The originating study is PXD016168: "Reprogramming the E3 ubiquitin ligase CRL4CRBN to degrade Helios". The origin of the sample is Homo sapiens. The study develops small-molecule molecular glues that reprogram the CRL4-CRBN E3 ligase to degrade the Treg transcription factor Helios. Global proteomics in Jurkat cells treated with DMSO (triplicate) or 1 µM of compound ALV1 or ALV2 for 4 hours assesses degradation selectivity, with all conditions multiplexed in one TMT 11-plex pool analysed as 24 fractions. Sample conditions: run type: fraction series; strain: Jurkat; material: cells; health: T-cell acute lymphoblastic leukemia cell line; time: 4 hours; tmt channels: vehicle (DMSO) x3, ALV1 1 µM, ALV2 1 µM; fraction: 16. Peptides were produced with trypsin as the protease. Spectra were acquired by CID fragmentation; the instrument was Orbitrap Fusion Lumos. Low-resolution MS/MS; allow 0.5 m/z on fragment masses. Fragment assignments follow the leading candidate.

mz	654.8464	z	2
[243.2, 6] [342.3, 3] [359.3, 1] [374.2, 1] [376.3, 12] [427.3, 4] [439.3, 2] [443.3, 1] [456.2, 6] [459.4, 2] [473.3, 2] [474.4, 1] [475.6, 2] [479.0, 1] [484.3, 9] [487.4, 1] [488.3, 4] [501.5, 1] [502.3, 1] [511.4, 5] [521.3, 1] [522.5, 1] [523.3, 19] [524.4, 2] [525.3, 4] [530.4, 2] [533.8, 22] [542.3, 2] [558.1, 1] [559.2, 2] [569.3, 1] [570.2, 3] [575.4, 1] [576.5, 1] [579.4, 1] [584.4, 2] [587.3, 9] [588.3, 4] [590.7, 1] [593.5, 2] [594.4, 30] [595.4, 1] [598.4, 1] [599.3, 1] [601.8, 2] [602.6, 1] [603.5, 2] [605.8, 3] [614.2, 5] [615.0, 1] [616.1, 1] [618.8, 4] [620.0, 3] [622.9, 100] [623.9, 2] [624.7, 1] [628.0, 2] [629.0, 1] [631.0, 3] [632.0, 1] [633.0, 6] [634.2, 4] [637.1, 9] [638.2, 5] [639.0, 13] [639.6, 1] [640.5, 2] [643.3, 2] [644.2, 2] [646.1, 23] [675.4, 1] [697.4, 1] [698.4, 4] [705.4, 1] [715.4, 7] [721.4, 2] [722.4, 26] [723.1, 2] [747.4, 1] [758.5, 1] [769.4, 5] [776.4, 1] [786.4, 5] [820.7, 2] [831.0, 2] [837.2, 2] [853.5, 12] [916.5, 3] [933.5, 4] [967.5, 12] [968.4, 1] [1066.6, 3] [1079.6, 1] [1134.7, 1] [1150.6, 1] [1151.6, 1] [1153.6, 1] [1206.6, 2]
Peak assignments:
376.3 y1
523.3 y2
594.4 y3
722.4 y4
853.5 y5
427.3 y5^2+
967.5 y6
484.3 y6^2+
1066.6 y7
533.8 y7^2+
243.2 b2
342.3 b3
456.2 b4
587.3 b5
715.4 b6
786.4 b7
933.5 b8
570.2 b5-NH3
698.4 b6-NH3
769.4 b7-NH3
916.5 b8-NH3
646.1 p-H2O^2+
524.4 y2 13C
588.3 b5 13C
595.4 y3 13C
968.4 y6 13C
Candidate: LEVNMQAM(+15.99)K(+229.16) (99%)
Calculated monoisotopic mass: 1307.6780 Da; Precursor error: +0.2 ppm; Bond coverage: 7 of 8; Source protein: Myosin-10 (MYH10, P35580); Protein positions: 1565-1573; Protein's organism: Homo sapiens; Measured neutral mass: 1307.678 Da; Order taken from the database: L1-E2